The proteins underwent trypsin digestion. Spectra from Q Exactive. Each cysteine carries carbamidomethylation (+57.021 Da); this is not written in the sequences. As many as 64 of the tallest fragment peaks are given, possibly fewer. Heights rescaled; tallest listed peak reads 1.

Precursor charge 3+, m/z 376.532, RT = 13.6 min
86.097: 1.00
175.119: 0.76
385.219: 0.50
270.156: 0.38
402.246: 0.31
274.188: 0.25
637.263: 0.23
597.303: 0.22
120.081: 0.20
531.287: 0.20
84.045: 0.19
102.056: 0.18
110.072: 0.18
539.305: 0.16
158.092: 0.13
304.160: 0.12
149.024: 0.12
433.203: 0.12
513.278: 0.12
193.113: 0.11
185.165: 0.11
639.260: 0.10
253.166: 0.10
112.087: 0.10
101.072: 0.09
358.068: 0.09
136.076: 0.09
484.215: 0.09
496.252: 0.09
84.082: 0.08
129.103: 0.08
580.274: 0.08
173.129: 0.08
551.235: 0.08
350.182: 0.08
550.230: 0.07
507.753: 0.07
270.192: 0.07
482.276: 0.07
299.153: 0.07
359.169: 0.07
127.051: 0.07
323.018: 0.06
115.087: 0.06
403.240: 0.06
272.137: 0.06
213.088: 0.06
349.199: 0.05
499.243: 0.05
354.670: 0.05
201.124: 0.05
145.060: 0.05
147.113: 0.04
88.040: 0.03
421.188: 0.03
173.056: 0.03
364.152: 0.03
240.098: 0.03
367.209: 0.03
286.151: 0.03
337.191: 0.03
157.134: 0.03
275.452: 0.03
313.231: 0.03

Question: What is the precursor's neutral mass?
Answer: Take the m/z, subtract 1.00728, multiply what remains by 3, and you get 1126.574 Da.

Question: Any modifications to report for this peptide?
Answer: Nope.

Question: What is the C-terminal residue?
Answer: Arginine [R].

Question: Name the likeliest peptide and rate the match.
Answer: IRDPDEQVR
Chance of being right: 0.99

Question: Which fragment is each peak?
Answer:
  84.045 imm. E-H2O
  86.097 imm. L/I
  88.040 imm. D
  101.072 imm. Q
  102.056 imm. E
  112.087 imm. R-NH3
  158.092 y1-NH3
  175.119 y1
  193.113 b3(2+)
  213.088 int(DP)
  253.166 b2-NH3
  270.192 b2
  272.137 int(RD)
  274.188 y2
  299.153 b5(2+)
  354.670 b6-H2O(2+)
  367.209 b3-H2O
  385.219 b3
  402.246 y3
  421.188 y7-NH3(2+)
  482.276 b4
  484.215 int(RDPD)
  499.243 y8-NH3(2+)
  507.753 y8(2+)
  513.278 y4-H2O
  531.287 y4
  580.274 b5-NH3
  597.303 b5

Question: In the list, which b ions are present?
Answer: b2, b3, b4 and b5.

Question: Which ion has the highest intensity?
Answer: m/z 86.097 is assigned as imm. L/I, that is, the immonium ion of leucine or isoleucine.

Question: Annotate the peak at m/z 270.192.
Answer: Identity of m/z 270.192: b2 - the first 2 residues (IR), charge 1+.

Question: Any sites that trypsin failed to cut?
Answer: Yes; the enzyme missed 1, after R2.